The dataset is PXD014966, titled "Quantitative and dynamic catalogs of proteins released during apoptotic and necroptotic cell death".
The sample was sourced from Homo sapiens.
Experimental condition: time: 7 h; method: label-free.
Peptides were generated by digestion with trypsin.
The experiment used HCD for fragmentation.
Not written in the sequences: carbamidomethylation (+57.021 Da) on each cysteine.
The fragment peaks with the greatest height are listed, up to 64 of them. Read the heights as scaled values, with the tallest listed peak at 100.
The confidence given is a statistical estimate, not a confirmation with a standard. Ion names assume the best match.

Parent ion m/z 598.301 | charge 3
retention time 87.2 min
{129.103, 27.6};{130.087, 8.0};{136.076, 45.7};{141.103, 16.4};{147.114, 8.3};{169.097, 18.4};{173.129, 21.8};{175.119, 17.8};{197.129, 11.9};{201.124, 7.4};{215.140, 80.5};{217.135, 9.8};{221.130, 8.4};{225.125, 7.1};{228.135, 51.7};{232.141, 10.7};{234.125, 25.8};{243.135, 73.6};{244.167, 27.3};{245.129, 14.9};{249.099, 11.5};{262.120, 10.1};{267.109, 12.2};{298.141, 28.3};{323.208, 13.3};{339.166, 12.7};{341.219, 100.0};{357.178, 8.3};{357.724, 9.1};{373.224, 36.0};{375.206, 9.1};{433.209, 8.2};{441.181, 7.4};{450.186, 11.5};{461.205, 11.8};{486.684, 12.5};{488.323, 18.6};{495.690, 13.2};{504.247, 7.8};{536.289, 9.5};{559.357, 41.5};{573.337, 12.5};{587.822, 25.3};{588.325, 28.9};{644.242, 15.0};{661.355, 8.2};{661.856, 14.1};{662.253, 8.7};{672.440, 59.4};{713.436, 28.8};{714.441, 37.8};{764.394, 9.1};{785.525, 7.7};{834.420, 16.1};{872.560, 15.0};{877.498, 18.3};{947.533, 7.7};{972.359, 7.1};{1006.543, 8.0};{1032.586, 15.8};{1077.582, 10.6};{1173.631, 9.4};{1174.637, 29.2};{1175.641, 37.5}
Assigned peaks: y1+ 175.119, b2-H2O+ 249.099, b2+ 267.109, y4+ 488.323, b8-H2O++ 495.690, y5+ 559.357, b5-H2O+ 644.242, b5+ 662.253, y6+ 672.440, y7+ 785.525, y8+ 872.560, y9+ 1032.586
Likeliest peptide: EHEEHVCSILASLLR [strong]
Theoretical neutral mass: 1791.8938 Da
Backbone bonds with an ion: 9 of 14
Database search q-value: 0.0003
Protein's organism: Homo sapiens
Measured neutral mass: 1791.881 Da
Residues the ladder does not order: E1-H2, E3-H5, S12-L14